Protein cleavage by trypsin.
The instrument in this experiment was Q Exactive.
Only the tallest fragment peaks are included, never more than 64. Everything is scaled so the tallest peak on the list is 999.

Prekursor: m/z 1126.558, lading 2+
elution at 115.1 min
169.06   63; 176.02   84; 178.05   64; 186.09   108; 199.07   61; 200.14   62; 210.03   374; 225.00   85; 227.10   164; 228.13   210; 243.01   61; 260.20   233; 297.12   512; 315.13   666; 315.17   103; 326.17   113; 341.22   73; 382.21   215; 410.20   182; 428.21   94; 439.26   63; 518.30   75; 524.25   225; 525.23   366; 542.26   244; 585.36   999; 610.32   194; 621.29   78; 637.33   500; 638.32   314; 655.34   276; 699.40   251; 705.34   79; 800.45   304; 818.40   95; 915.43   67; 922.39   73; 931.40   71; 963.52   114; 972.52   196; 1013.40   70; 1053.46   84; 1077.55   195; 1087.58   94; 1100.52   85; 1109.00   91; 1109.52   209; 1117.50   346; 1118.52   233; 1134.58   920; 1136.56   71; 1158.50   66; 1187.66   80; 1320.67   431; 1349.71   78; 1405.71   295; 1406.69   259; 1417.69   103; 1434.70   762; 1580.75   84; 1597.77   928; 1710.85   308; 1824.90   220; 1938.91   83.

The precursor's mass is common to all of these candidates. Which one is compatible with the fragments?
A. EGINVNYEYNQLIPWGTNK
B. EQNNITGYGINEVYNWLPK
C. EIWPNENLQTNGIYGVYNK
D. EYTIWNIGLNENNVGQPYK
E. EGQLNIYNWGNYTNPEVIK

Best fit: E
For the b and y ions, the match counts are 0 for A, 0 for B, 0 for C, 1 for D and 18 for E.

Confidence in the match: 99%
Peak assignments: 260.20 y2; 585.36 y5; 699.40 y6; 800.45 y7; 963.52 y8; 1077.55 y9; 1134.58 y10; 1320.67 y11; 1434.70 y12; 1597.77 y13; 1710.85 y14; 1824.90 y15; 315.13 b3; 428.21 b4; 542.26 b5; 655.34 b6; 818.40 b7; 1118.52 b9; 1417.69 y12-NH3; 1580.75 y13-NH3; 169.06 b2-H2O; 297.12 b3-H2O; 410.20 b4-H2O; 524.25 b5-H2O; 525.23 b5-NH3; 637.33 b6-H2O; 638.32 b6-NH3; 915.43 b8-NH3; 1100.52 b9-H2O; 186.09 internal-GQ; 200.14 internal-LN-CO; 227.10 internal-PE; 228.13 internal-LN; 326.17 internal-PEV; 341.22 internal-LNI; 439.26 internal-PEVI